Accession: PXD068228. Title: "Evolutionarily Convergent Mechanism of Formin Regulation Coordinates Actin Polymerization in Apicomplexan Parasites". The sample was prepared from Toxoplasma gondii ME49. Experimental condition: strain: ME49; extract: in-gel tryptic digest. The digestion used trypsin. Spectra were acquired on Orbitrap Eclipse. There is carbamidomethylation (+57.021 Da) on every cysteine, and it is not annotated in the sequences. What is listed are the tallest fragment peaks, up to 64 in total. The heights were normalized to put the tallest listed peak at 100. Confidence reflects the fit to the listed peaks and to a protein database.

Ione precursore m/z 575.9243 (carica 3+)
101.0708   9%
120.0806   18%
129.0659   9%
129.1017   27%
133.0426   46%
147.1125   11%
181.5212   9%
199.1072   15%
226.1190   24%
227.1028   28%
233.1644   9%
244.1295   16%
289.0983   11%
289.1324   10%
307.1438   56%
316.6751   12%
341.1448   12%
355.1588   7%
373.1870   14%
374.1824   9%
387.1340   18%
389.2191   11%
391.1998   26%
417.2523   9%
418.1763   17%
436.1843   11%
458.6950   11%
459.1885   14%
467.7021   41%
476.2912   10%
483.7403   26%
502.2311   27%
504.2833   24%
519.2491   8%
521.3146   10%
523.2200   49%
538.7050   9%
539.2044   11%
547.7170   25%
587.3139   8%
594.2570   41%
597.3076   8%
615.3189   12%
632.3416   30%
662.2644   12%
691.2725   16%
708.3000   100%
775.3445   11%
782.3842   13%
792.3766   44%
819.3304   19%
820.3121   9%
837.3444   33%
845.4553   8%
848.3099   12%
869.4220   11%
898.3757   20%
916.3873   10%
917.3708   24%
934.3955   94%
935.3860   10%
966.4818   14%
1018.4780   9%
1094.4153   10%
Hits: {"DKFLQCPENASECK": "about even, 50%", "DKFIQCPENASECK": "about even, 50%"}
Observed mass: 1724.751 Da
Ion assignments (best match):
101.0708,Q immonium
120.0806,F immonium
129.1017,y_1-H2O
133.0426,C(cam) immonium
147.1125,y_1
226.1190,b_2-H2O
227.1028,b_2-NH3
244.1295,b_2
289.0983,int. QC
289.1324,y_2-H2O
307.1438,y_2
316.6751,b_5²⁺
341.1448,int. PEN
373.1870,b_3-H2O
387.1340,int. CPE
389.2191,int. FLQ
391.1998,b_3
418.1763,y_3-H2O
436.1843,y_3
458.6950,y_8-H2O²⁺
459.1885,y_8-NH3²⁺
467.7021,y_8²⁺
476.2912,a_4
504.2833,b_4
523.2200,y_4
539.2044,y_9-NH3²⁺
547.7170,y_9²⁺
594.2570,y_5
615.3189,b_5-NH3
632.3416,b_5
691.2725,y_6-NH3
708.3000,y_6
775.3445,b_6-NH3
792.3766,b_6
819.3304,y_7-H2O
820.3121,y_7-NH3
837.3444,y_7
916.3873,y_8-H2O
917.3708,y_8-NH3
934.3955,y_8
1018.4780,b_8